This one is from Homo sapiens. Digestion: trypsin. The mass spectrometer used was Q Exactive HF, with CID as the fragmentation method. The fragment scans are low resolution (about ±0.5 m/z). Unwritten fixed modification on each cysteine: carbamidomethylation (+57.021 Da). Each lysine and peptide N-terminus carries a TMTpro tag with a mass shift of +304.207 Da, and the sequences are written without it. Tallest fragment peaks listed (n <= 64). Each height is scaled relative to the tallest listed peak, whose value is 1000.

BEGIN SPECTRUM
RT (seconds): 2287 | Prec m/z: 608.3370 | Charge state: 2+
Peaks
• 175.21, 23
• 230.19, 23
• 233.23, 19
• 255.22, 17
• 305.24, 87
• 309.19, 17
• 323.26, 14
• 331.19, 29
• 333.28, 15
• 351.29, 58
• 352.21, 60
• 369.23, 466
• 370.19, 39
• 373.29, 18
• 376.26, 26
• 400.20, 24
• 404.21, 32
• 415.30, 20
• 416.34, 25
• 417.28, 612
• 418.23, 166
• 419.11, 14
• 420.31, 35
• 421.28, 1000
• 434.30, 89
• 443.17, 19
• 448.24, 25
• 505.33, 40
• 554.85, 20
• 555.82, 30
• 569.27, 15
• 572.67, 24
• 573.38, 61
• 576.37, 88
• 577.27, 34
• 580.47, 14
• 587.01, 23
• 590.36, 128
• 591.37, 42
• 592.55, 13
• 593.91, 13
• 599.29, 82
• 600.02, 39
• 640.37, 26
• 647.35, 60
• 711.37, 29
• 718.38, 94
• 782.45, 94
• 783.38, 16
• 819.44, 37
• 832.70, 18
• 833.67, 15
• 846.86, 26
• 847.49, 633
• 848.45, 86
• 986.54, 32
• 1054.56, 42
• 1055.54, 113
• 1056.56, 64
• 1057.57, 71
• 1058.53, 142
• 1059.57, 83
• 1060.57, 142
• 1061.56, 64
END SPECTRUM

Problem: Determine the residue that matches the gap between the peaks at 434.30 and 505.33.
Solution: Spacing 71.03 -> alanine (A), residue mass 71.04.

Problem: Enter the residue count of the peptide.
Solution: 9 residues long.

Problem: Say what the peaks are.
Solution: y1 at 175.21, y3-H2O at 351.29, y3-NH3 at 352.21, y3 at 369.23, y3 isotope at 370.19, b1 at 434.30, b2 at 505.33, b3 at 576.37, b3 isotope at 577.27, precursor-H2O++ at 599.29, y6 at 640.37, b4 at 647.35, y7 at 711.37, b5 at 718.38, y8 at 782.45, y8 isotope at 783.38, a6 at 819.44, b6 at 847.49, b6 isotope at 848.45

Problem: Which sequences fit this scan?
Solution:
1) EAAAAEPPR (confidence 99%)